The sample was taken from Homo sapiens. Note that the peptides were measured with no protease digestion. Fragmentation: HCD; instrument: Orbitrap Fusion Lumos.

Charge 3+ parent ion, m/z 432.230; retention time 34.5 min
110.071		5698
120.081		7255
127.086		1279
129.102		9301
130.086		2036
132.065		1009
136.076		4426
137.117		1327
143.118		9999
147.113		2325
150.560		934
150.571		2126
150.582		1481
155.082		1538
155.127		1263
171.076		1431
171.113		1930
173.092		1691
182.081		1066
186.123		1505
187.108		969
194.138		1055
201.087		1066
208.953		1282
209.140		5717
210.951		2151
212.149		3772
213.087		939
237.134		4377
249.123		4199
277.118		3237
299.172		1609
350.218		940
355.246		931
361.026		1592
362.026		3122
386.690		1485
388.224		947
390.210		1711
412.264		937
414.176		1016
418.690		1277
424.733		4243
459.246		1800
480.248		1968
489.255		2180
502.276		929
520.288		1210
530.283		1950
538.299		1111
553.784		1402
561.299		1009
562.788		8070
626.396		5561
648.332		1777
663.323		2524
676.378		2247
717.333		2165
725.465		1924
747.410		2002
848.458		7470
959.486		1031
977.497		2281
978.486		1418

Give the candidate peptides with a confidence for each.
AVFETATRNTGK - 0.99

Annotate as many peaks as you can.
m/z 120.081: imm(F)
m/z 129.102: y_1-H2O
m/z 130.086: y_1-NH3
m/z 143.118: a_2
m/z 147.113: y_1
m/z 171.113: b_2
m/z 186.123: y_2-H2O
m/z 187.108: y_2-NH3
m/z 424.733: y_8++
m/z 480.248: y_9-H2O++
m/z 489.255: y_9++
m/z 553.784: y_10-H2O++
m/z 562.788: y_10++
m/z 676.378: y_6
m/z 747.410: y_7
m/z 848.458: y_8
m/z 959.486: y_9-H2O
m/z 977.497: y_9